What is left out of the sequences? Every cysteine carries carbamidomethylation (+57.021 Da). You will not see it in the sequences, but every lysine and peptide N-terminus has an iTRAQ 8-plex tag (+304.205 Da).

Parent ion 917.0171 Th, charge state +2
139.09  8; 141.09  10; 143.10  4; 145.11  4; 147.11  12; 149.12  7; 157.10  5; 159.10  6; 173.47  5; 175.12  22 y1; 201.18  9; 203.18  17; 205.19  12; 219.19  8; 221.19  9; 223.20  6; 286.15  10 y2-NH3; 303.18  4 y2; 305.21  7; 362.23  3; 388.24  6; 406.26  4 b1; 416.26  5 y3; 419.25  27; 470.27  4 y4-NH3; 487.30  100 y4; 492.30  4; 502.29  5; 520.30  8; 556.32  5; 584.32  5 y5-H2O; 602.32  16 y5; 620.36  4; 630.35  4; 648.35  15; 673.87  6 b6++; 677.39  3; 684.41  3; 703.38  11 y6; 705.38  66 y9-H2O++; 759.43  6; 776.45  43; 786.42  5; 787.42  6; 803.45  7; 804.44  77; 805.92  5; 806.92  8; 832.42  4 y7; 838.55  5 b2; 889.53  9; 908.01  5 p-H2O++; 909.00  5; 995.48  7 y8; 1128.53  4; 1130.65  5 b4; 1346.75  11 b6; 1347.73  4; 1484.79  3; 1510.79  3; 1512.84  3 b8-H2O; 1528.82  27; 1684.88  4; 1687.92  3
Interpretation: TKYETDAIQR, 0.99
Theoretical neutral mass: 1832.0253 Da
Mass error: -3.1 ppm
Intensity explained: 40%
Bonds covered: 9 of 9
Order not fixed by the main ion series: none

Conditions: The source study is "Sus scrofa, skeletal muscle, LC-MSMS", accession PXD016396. Organism: Sus scrofa domesticus. Conditions of this sample: run type: fraction series; strain: Duroc x Landrace x Large White crossbred; material: longissimus dorsi skeletal muscle; multiplexed diets: control (1.31% lysine), lysine deficiency (0.83% lysine), lysine rescue, pooled reference; fraction: 14. Enzyme: trypsin. The measurements used Orbitrap Fusion as the mass spectrometer and HCD for fragmentation.